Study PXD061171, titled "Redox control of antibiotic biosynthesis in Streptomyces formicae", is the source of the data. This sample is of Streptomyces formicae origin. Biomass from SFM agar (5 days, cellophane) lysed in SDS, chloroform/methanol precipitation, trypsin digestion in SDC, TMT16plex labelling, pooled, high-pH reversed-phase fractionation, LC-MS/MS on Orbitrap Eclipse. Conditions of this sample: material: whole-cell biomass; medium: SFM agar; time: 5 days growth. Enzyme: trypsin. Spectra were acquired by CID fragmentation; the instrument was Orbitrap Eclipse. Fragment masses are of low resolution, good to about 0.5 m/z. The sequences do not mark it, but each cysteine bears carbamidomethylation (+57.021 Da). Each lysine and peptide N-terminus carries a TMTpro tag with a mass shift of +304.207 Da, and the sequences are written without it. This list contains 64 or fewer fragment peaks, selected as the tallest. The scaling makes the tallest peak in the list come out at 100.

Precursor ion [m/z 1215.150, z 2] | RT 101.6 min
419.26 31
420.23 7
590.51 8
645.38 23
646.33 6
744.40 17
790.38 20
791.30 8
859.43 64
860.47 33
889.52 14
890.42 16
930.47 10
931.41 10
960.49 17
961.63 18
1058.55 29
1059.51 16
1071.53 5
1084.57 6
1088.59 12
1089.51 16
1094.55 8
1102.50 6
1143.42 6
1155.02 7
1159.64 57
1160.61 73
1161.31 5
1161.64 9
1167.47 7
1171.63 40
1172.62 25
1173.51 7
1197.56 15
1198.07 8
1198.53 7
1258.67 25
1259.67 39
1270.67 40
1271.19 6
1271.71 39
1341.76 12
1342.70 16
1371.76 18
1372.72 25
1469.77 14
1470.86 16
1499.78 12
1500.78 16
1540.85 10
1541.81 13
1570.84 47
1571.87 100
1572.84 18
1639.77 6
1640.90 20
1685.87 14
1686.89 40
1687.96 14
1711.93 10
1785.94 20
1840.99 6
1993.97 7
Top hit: NPEVDAQLVAQAVAEQLSSR
Assignment confidence: 99%
Modified residues: only the fixed ones; Chemical formula: C97[13C]7H174N28[15N]2O36; Calculated monoisotopic mass: 2428.2883 Da; Bonds covered: 13 of 19; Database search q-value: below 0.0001; Source protein: Small ribosomal subunit protein uS3 (rpsC, A0A291QDP0); Location: 107-126; Taxon: Streptomyces formicae; Neutral mass: 2428.285 Da; Residues the ladder does not order: P2-E3, A14-E15, Q16-R20
Assignments: b5 (859.43), y11 (1159.64), y15 (1570.84), b8 (1171.63), b9 (1270.67), b5 iso1 (860.47), b1 (419.26), b7 (1058.55), y12 (1258.67), b8 iso1 (1172.62), b3 (645.38), y7 (790.38), y13 (1371.76), b4 (744.40), y9 (960.49), b7 iso1 (1059.51), b11 iso1 (1470.86), y8 (889.52), b11 (1469.77), y16 (1685.87), b10 (1341.76), y14 (1499.78), y10 (1088.59), b6 (930.47), b12 (1540.85), y7 iso1 (791.30), y5 (590.51), b1 iso1 (420.23), y19-NH3 (1993.97), b3 iso1 (646.33), b13 (1639.77), y10-NH3 (1071.53)